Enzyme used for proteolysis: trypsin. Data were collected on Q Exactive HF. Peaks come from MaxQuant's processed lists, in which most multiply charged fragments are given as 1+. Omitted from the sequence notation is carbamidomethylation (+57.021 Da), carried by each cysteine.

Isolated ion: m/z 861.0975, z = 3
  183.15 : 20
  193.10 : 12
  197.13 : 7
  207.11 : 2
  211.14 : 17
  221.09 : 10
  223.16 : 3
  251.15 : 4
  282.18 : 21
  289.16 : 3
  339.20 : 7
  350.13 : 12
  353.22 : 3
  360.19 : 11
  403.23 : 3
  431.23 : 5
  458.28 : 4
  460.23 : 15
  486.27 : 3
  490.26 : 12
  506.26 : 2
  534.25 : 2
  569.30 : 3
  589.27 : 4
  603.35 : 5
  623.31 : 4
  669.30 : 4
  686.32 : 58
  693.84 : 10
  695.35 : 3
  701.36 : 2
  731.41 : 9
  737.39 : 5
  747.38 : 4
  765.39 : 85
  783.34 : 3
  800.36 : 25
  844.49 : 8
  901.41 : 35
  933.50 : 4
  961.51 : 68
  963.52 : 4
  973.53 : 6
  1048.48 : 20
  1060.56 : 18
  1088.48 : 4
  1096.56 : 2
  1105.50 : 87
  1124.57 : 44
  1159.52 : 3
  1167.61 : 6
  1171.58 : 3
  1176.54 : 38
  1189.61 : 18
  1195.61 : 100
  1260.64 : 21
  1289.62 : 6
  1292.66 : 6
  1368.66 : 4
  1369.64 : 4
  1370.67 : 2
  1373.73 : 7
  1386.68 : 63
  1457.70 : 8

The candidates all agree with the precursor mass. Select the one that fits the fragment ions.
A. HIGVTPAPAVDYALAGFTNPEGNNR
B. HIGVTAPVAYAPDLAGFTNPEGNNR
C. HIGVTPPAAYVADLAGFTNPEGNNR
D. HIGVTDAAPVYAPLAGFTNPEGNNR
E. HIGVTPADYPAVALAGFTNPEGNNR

Answer: D (HIGVTDAAPVYAPLAGFTNPEGNNR).

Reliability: 0.99
Fragment assignments:
m/z 183.15: PL-CO internal
m/z 197.13: PV internal
m/z 211.14: PL internal
m/z 223.16: a2+
m/z 251.15: b2+
m/z 282.18: APL internal
m/z 289.16: y2+
m/z 339.20: AAPV internal
m/z 353.22: APLA internal
m/z 360.19: PVY internal
m/z 431.23: APVY internal
m/z 460.23: y4+
m/z 486.27: PLAGF internal
m/z 589.27: y5+
m/z 623.31: b6+
m/z 669.30: y6-NH3+
m/z 686.32: y6+
m/z 693.84: y13++
m/z 737.39: a8+
m/z 747.38: b8-H2O+
m/z 765.39: b8+
m/z 783.34: y7-NH3+
m/z 800.36: y7+
m/z 901.41: y8+
m/z 961.51: b10+
m/z 1048.48: y9+
m/z 1088.48: y10-NH3+
m/z 1105.50: y10+
m/z 1124.57: b11+
m/z 1159.52: y11-NH3+
m/z 1176.54: y11+
m/z 1195.61: b12+
m/z 1289.62: y12+
m/z 1292.66: b13+
m/z 1368.66: y13-H2O+
m/z 1369.64: y13-NH3+
m/z 1386.68: y13+
m/z 1457.70: y14+